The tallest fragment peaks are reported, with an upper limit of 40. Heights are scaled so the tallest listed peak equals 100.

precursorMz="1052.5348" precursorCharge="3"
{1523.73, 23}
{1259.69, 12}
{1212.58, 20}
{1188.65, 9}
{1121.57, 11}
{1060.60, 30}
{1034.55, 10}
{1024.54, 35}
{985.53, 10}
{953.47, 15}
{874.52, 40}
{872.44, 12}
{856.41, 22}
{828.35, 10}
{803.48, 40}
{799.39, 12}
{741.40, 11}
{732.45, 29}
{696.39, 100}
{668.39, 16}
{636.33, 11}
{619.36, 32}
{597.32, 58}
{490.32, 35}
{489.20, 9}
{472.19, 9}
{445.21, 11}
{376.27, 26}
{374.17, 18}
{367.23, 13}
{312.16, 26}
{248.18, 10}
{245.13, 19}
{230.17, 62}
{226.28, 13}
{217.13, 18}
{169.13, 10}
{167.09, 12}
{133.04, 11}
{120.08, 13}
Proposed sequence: [TMT6plex]-HTEVPTGTC[Carbamidomethyl]PVDPFEAQWAALENK[TMT6plex], 0.99
Formula: C135[13C]8H217N33[15N]2O43S | Theoretical neutral mass: 3154.5799 Da | Error: +0.8 ppm | Share of listed intensity explained: 78% | Bonds covered: 14 of 23 | Measured neutral mass: 3154.583 Da | Order not shown by the fragments: T2-E3, P5-C9, P10-D12, P13-E15
Ions assigned:
{1523.73, 23} "b12"
{1259.69, 12} "y9"
{1212.58, 20} "b9"
{1188.65, 9} "y8"
{1121.57, 11} "n/a"
{1060.60, 30} "y7"
{1034.55, 10} "b8-18"
{1024.54, 35} "n/a"
{985.53, 10} "n/a"
{953.47, 15} "n/a"
{874.52, 40} "y6"
{872.44, 12} "n/a"
{856.41, 22} "n/a"
{828.35, 10} "n/a"
{803.48, 40} "y5"
{799.39, 12} "n/a"
{741.40, 11} "n/a"
{732.45, 29} "y4"
{696.39, 100} "b4"
{668.39, 16} "a4"
{636.33, 11} "n/a"
{619.36, 32} "y3"
{597.32, 58} "b3"
{490.32, 35} "y2"
{489.20, 9} "DPFE internal"
{472.19, 9} "C[Carbamidomethyl]PVD internal"
{445.21, 11} "PFEA internal"
{376.27, 26} "y1"
{374.17, 18} "PFE internal"
{367.23, 13} "b1"
{312.16, 26} "PVD internal"
{248.18, 10} "n/a"
{245.13, 19} "PF internal"
{230.17, 62} "tag ion"
{226.28, 13} "n/a"
{217.13, 18} "PF-28 internal"
{169.13, 10} "n/a"
{167.09, 12} "n/a"
{133.04, 11} "imm(C(cam))"
{120.08, 13} "imm(F)"

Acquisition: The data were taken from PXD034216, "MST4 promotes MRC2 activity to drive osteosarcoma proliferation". The analysed material came from Homo sapiens. Digestion enzyme: trypsin. Instrument: Orbitrap Fusion; fragmentation: HCD.